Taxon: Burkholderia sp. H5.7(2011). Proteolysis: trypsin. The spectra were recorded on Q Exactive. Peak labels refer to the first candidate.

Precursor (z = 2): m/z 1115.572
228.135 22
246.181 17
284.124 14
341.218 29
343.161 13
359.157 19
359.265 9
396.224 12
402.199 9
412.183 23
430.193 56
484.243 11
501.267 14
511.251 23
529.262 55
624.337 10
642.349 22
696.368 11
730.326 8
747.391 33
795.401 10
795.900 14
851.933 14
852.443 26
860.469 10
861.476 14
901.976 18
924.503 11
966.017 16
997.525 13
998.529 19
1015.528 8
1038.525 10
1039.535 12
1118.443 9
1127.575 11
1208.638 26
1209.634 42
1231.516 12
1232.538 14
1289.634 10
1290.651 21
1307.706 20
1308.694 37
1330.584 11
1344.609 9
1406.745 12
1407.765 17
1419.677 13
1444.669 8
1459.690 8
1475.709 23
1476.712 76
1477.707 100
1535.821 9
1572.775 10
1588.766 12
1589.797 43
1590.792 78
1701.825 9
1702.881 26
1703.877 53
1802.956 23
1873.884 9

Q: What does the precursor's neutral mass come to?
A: 2229.129 Da, the result of (m/z minus 1.00728) times 2.

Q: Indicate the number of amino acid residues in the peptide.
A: Length: 21 residues.

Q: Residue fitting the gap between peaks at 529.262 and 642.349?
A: The step is 113.087; leucine or isoleucine (L/I) has residue mass 113.084 and matches it.

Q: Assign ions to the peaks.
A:
m/z 228.14: int VGA
m/z 246.18: y2
m/z 284.12: b3-H2O
m/z 341.22: int GAVI
m/z 359.16: b4
m/z 359.27: y3
m/z 402.20: a5
m/z 412.18: b5-H2O
m/z 430.19: b5
m/z 501.27: a6
m/z 511.25: b6-H2O
m/z 529.26: b6
m/z 624.34: b7-H2O
m/z 642.35: b7
m/z 747.39: y7
m/z 860.47: y8
m/z 997.53: y9
m/z 1289.63: y11
m/z 1475.71: y13
m/z 1588.77: y14

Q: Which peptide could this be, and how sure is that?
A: DSVGAVILGEYEHISEGDIVK 0.99

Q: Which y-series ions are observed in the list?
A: y2, y3, y7, y8, y9, y11, y13 and y14.

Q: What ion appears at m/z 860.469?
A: The signal at m/z 860.469 is annotated y8: the last 8 residues (ISEGDIVK), charge 1+.

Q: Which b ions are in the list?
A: b4, b5, b6 and b7.